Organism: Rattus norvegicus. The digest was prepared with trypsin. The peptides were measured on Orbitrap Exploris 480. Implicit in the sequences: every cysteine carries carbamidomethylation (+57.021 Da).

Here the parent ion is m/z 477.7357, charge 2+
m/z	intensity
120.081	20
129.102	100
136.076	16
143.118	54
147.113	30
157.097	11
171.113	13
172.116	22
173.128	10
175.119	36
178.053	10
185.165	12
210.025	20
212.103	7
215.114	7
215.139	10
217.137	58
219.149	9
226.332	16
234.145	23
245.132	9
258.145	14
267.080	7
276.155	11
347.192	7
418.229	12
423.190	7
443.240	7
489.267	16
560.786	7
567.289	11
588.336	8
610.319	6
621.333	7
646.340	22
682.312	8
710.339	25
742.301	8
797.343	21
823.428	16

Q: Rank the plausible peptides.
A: MLSSIM[+15.9949]EK, probability 99%

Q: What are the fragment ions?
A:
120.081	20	?
129.102	100	y1-H2O
136.076	16	?
143.118	54	?
147.113	30	y1
157.097	11	?
171.113	13	?
172.116	22	?
173.128	10	?
175.119	36	?
178.053	10	?
185.165	12	?
210.025	20	?
212.103	7	?
215.114	7	?
215.139	10	?
217.137	58	a2
219.149	9	?
226.332	16	?
234.145	23	?
245.132	9	b2
258.145	14	y2-H2O
267.080	7	?
276.155	11	y2
347.192	7	?
418.229	12	?
423.190	7	y3
443.240	7	?
489.267	16	?
560.786	7	?
567.289	11	?
588.336	8	?
610.319	6	?
621.333	7	?
646.340	22	y6-CH4SO
682.312	8	?
710.339	25	y6
742.301	8	?
797.343	21	?
823.428	16	y7

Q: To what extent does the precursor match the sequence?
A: The m/z should be 477.7354 in theory, so the error is +0.7 ppm.

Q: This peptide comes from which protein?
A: Adenylate kinase isoenzyme 1 (Ak1, P39069), residues 56 to 63; number of other genes with the same peptide: 1.

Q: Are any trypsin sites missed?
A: None.